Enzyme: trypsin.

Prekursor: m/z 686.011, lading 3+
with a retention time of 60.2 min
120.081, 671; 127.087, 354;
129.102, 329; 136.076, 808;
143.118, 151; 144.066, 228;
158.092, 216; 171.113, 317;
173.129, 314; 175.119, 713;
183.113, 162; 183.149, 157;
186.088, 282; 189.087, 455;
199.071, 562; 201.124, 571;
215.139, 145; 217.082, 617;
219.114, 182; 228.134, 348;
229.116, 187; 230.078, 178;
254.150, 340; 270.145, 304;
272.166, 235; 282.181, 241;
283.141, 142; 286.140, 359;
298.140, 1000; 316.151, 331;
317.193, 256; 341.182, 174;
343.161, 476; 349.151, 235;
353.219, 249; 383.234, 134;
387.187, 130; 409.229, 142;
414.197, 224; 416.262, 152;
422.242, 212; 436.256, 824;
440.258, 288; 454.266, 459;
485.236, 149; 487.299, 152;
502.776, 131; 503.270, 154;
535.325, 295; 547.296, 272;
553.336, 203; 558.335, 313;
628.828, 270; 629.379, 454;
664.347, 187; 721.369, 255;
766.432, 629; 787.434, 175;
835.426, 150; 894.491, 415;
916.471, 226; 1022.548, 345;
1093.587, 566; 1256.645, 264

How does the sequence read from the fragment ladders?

The neutral mass calculated from the precursor m/z 686.011 and charge 3+ is 2055.011 Da.

y ladder (C-terminus first), start = water + proton (19.018):
y1 175.119: +156.101 = R
y3 317.193: +142.074 = maybe A + A
y4 416.262: +99.069 = V
y5 487.299: +71.037 = A
y6 558.335: +71.036 = A
y7 629.379: +71.044 = A
y8 766.432: +137.053 = H
y9 894.491: +128.059 = Q
y10 1022.548: +128.057 = Q
y11 1093.587: +71.039 = A
y12 1256.645: +163.058 = Y
Step from the last y ion to MH+: 799.37 = a gap (residues unknown)

Beginning at a proton (1.007), read the b ions from the N-terminus:
b2 217.082: +216.075 = perhaps C + L/I, or D + T, or E + S (order unknown)
b3 316.151: +99.069 = V
b4 387.187: +71.036 = A

Joining the ladders at b 387.187 and y 1256.645: 413.19 = a gap (residues unknown)

Together the steps give [216.075 Da]VA[413.19 Da]YAQQHAAAV[142.074 Da]R, with each open stretch written as its mass.

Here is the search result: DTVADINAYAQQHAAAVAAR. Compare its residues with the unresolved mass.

216.075 Da is DT, whose residues add up to 216.075.
413.19 Da is DINA, whose residues add up to 413.191.
142.074 Da is AA, whose residues add up to 142.074.
Calculated mass 2055.013 Da; observed 2055.011 Da.

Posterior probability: 0.99
Marked peaks: 136.076 = immonium Y, 143.118 = internal VA-CO, 158.092 = y_1-NH3, 171.113 = internal VA, 173.129 = internal TV-CO, 175.119 = y_1, 183.113 = internal TV-H2O, 186.088 = internal NA, 189.087 = a_2, 199.071 = b_2-H2O, 201.124 = internal TV, 217.082 = b_2, 228.134 = internal IN, 286.140 = internal VAD, 298.140 = b_3-H2O, 316.151 = b_3, 317.193 = y_3, 343.161 = internal DIN, 349.151 = internal NAY, 387.187 = b_4, 414.197 = internal ADIN, 416.262 = y_4, 487.299 = y_5, 503.270 = y_10-NH3++, 547.296 = y_11++, 558.335 = y_6, 628.828 = y_12++, 629.379 = y_7, 664.347 = y_13++, 721.369 = y_14++, 766.432 = y_8, 835.426 = y_16++, 894.491 = y_9, 1022.548 = y_10, 1093.587 = y_11, 1256.645 = y_12